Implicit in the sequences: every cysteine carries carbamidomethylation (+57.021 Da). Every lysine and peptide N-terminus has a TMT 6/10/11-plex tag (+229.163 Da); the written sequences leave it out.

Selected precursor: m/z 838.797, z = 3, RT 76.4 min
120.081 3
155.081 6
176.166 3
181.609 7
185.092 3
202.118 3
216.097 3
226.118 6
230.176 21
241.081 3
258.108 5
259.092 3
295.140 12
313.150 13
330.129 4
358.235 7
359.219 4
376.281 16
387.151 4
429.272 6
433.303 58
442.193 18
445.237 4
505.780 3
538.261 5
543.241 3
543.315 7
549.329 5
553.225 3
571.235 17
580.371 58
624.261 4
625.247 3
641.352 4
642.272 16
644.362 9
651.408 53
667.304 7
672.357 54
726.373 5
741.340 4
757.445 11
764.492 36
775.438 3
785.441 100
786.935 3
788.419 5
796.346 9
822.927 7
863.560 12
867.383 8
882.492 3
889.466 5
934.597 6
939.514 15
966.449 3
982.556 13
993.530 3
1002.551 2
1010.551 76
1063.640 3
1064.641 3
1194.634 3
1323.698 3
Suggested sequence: QANELPGAPSQEEAVIAFGK [99%]
Modifications: only the fixed ones
Chemical formula: C106[13C]8H182N26[15N]2O35
Bonds covered: 17 of 19
Protein: DNA-binding dual transcriptional regulator OmpR (ompR, P0AA18)
Position in protein: 123-142
Taxon: Escherichia coli
Interpreted peaks:
| m/z | ion |
|---|---|
| 120.081 | imm(F) |
| 155.081 | internal PG |
| 185.092 | internal PS |
| 216.097 | internal SQ |
| 226.118 | internal PGA |
| 241.081 | internal EE-H2O |
| 258.108 | internal QE |
| 259.092 | internal EE |
| 295.140 | internal PSQ-H2O |
| 313.150 | internal PSQ |
| 330.129 | internal EEA |
| 358.235 | b(1) |
| 376.281 | y(1) |
| 387.151 | internal QEE |
| 429.272 | b(2) |
| 433.303 | y(2) |
| 442.193 | internal PSQE |
| 538.261 | internal PGAPSQ |
| 543.315 | b(3) |
| 580.371 | y(3) |
| 644.362 | a(4) |
| 651.408 | y(4) |
| 672.357 | b(4) |
| 757.445 | a(5) |
| 764.492 | y(5) |
| 785.441 | b(5) |
| 863.560 | y(6) |
| 882.492 | b(6) |
| 934.597 | y(7) |
| 939.514 | b(7) |
| 982.556 | a(8) |
| 993.530 | b(8)-NH3 |
| 1010.551 | b(8) |
| 1063.640 | y(8) |
| 1064.641 | y(8) isotope |
| 1194.634 | b(10) |

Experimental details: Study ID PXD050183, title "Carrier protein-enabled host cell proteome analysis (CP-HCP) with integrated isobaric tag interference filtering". The analysed material came from Escherichia coli. The sample: strain: DH5-alpha; material: cell lysate digest; medium: LB broth. Peptides were produced with trypsin as the protease. Tandem mass spectra were obtained on Orbitrap Fusion by means of HCD fragmentation.